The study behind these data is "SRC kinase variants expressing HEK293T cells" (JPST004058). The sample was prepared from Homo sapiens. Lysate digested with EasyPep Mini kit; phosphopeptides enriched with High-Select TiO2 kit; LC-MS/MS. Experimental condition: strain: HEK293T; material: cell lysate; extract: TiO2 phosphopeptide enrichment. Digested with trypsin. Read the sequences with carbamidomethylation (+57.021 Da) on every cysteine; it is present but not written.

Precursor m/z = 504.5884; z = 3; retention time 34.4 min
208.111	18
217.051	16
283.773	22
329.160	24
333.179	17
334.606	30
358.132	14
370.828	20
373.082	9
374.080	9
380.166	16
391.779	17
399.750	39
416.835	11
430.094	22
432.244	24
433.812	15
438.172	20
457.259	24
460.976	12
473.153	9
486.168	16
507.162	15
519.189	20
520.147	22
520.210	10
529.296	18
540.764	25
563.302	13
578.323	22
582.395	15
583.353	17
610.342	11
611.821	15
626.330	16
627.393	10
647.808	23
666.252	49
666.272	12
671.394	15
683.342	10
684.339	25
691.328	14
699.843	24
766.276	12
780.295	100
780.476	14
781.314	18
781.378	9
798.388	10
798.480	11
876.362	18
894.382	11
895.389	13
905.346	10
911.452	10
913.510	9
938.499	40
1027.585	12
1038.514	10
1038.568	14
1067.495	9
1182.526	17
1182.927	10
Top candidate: IY[Phospho]ELDLRPVDAK - 0.99
Modified residues: phosphorylation on Y2 | Chemical formula: C65H107N16O23P | Theoretical neutral mass: 1510.7433 Da | Precursor error: +0.1 ppm | Explained intensity: 26% | Backbone bonds with an ion: 9 of 11 | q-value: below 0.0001 | Source protein: Rho GTPase-activating protein 5 (ARHGAP5, Q13017) | Observed mass: 1510.743 Da
Peak annotations:
mz,ion
208.111,y4-17^2
333.179,y3
399.750,y7^2
432.244,y4
457.259,y8^2
486.168,b3
529.296,y5
540.764,b8^2
578.323,y10^2
647.808,b10^2
691.328,y11-17^2
699.843,y11^2
780.476,y7-18
798.480,y7
913.510,y8